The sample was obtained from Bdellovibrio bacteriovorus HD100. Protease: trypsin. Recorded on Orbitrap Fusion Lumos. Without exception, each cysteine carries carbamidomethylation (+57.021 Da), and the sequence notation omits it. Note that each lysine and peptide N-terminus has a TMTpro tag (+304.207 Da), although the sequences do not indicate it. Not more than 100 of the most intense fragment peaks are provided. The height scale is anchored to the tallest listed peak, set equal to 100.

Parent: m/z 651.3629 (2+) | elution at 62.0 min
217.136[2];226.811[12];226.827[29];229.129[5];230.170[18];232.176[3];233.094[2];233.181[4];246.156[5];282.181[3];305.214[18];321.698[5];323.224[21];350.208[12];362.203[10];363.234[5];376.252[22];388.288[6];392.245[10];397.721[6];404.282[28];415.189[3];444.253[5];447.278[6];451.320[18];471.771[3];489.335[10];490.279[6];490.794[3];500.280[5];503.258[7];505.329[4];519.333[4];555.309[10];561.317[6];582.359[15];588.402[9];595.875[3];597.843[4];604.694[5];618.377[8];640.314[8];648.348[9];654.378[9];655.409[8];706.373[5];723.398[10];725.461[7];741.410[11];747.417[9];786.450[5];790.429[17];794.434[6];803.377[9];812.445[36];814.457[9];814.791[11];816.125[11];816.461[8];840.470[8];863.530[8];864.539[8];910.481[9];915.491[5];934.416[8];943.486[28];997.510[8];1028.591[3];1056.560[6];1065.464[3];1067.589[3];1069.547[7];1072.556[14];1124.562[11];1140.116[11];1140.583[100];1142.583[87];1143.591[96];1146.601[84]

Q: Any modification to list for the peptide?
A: No modification to report.

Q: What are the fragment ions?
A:
ion	m/z
y2	246.16
y4	490.28
y5	561.32
y6	648.35
y7	747.42
y8	910.48
b1	392.25
b2	555.31
b3	654.38
b4	741.41
b5	812.45
b6	943.49
y2-NH3	229.13
b4-H2O	723.40
b5-H2O	794.43
a6	915.49
cleaved tag	305.21

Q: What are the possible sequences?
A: SYVSAMIAR (0.99)

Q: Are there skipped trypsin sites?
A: Zero.